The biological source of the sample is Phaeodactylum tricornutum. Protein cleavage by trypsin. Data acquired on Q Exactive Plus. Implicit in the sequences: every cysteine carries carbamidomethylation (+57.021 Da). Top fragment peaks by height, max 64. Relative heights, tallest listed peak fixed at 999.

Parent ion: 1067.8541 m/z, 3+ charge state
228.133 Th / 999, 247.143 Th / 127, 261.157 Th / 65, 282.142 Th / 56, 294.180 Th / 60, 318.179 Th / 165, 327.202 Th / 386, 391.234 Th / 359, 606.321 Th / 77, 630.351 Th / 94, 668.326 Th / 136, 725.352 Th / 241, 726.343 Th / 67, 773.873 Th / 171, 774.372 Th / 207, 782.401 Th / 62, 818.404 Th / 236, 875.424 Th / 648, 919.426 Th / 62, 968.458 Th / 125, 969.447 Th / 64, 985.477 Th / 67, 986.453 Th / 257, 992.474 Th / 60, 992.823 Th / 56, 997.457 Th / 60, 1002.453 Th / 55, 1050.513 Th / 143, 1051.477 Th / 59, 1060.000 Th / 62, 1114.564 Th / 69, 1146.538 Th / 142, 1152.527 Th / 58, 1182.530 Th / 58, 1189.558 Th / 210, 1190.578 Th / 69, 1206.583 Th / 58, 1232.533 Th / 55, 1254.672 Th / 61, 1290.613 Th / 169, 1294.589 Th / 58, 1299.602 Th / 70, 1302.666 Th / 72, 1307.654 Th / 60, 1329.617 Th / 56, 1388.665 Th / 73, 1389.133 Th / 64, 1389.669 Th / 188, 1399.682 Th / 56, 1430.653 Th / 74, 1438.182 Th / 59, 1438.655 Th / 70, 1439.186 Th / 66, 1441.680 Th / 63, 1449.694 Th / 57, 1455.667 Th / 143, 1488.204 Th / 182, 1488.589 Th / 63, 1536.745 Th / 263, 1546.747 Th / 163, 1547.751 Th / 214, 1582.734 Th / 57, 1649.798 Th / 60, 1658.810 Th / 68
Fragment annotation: y2 at 294.180 | y3 at 391.234 | y5 at 606.321 | y7 at 818.404 | y8 at 875.424 | y10 at 1189.558 | y11 at 1302.666 | y19^2+ at 1114.564 | y24^2+ at 1388.665 | y25^2+ at 1438.182 | b2 at 228.133 | b3 at 327.202 | y9-18 at 985.477 | y9-17 at 986.453
Candidates:
- VQVVM(ox)NTEGRP(ox)LDADIELWQGPDNTPFK, 0.30